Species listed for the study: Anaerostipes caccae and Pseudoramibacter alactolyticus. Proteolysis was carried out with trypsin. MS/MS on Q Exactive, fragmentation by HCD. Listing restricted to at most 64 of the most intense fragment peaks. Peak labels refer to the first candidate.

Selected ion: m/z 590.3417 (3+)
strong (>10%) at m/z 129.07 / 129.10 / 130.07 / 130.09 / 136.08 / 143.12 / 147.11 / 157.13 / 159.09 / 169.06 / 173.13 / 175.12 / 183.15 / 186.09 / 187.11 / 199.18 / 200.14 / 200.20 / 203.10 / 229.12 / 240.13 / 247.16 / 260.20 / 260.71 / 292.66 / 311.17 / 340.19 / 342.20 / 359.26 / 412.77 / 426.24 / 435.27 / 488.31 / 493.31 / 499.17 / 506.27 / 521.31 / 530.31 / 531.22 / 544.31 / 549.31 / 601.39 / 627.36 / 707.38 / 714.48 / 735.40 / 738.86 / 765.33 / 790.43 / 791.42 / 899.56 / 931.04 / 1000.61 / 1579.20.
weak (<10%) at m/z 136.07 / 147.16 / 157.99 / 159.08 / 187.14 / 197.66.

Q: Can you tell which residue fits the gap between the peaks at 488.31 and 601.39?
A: Measured gap 113.08 versus residue mass 113.08: a match to leucine or isoleucine (L/I).

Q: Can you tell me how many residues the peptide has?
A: 16 residues long.

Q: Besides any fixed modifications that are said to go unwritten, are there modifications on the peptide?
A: Modifications to report: none.

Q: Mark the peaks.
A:
y1	147.11
y2	260.20
y3	359.26
y4	488.31
y5	601.39
y6	714.48
y8	899.56
y9	1000.61
b4	426.24
y1-18	129.10
y1-17	130.09
y7-18^2+	412.77
b2-18	240.13
b3-18	311.17
b5-18	521.31
int(PIE)	340.19
int(IEV)	342.20

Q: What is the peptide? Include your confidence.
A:
- EKAPIETTGQLIEVIK (99%)
Probably co-isolated: LC(+57.02)EQYAVLYPQLNR (3+), giving y1 175.12, b4 531.22, y5 627.36, b6 765.33, y6 790.43